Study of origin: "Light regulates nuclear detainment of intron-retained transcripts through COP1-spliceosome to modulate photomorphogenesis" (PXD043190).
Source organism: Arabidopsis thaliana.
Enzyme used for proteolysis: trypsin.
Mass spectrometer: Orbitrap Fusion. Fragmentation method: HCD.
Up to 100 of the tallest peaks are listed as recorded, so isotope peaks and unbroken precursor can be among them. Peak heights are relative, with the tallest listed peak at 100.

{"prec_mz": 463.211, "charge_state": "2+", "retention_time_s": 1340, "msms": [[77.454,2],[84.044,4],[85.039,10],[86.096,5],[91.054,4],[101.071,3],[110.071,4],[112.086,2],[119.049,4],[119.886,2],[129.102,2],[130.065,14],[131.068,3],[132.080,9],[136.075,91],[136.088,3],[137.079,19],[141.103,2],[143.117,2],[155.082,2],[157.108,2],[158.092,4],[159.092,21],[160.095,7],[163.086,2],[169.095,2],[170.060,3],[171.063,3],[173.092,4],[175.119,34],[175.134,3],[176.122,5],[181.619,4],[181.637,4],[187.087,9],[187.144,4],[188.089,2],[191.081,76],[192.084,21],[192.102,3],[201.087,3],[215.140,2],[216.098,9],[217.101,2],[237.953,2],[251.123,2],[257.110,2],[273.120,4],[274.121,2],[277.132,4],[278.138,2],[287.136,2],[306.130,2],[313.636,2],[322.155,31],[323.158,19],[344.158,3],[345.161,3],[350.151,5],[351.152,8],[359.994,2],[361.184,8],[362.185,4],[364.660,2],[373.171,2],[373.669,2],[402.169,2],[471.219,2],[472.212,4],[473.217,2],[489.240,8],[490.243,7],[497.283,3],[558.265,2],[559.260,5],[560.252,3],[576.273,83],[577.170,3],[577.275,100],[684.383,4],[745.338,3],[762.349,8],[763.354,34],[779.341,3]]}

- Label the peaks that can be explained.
  * 136.08 = imm. Y
* 576.27 = y(5)+
* 175.12 = y(1)+
* 322.16 = a(2)+
* 159.09 = imm. W
* 137.08 = imm. Y 13C
* 216.10 = internal SQ
* 489.24 = y(4)+
* 361.18 = y(3)+
* 762.35 = y(6)+
* 176.12 = y(1)+ 13C
* 350.15 = b(2)+
* 158.09 = y(1)-NH3+
* 273.12 = y(2)-NH3+
* 362.19 = y(3)+ 13C
* 472.21 = y(4)-NH3+
* 84.04 = imm. Q-NH3
* 344.16 = y(3)-NH3+
* 745.34 = y(6)-NH3+
* 101.07 = imm. Q
* 217.10 = internal SQ 13C
* 287.14 = internal SQA
* 473.22 = internal WSQA
* 558.27 = y(5)-H2O+
* 373.17 = y(6)-NH3++
* 112.09 = imm. R-NH3
* 157.11 = y(1)-H2O+
* 274.12 = internal WS

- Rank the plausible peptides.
  1. YWSQADR (confidence 99%)